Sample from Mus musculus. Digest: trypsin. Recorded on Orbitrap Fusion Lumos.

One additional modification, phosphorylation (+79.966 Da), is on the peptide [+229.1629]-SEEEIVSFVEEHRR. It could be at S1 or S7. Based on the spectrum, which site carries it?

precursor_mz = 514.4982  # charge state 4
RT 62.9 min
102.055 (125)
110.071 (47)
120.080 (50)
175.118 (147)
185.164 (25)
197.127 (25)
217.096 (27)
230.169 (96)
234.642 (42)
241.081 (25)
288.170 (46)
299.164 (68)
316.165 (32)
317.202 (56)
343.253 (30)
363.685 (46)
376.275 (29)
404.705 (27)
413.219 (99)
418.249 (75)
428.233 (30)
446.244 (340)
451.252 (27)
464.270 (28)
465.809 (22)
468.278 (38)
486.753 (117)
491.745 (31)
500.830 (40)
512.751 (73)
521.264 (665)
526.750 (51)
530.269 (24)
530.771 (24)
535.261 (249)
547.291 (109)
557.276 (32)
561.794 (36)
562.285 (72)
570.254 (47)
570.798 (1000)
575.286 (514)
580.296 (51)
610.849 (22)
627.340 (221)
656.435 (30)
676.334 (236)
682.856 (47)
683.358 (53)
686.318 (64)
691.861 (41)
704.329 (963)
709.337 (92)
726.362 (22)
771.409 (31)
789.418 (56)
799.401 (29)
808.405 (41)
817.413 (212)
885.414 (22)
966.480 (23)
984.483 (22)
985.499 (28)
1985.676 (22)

The site of modification is S7; the peptide is [+229.1629]-SEEEIVS[+79.9663]FVEEHRR. The modification must be on S7, not on S1, to fit b2 at 446.244, b3 at 575.286 and b4 at 704.329.

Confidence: 99%
Assignments: 570.798 -> y9-H3PO4^2 | 704.329 -> b4 | 521.264 -> y8-H3PO4^2 | 575.286 -> b3 | 446.244 -> b2 | 676.334 -> y10^2 | 627.340 -> y10-H3PO4^2 | 817.413 -> b5 | 175.118 -> y1 | 102.055 -> immonium E | 486.753 -> y7^2 | 547.291 -> a3 | 413.219 -> y6^2 | 230.169 -> cleaved tag | 709.337 -> y5-NH3 | 418.249 -> a2 | 299.164 -> y4^2 | 686.318 -> b4-H2O | 789.418 -> a5 | 317.202 -> b1 | 580.296 -> y4-NH3 | 120.080 -> immonium F | 110.071 -> immonium H | 570.254 -> y8^2 | 363.685 -> y5^2 | 234.642 -> y3^2 | 691.861 -> y11-H3PO4^2 | 808.405 -> y6-NH3 | 468.278 -> y3 | 557.276 -> b3-H2O | 428.233 -> b2-H2O | 799.401 -> b5-H2O | 985.499 -> b7-H3PO4 | 404.705 -> y6-NH3^2 | 451.252 -> y3-NH3 | 726.362 -> y5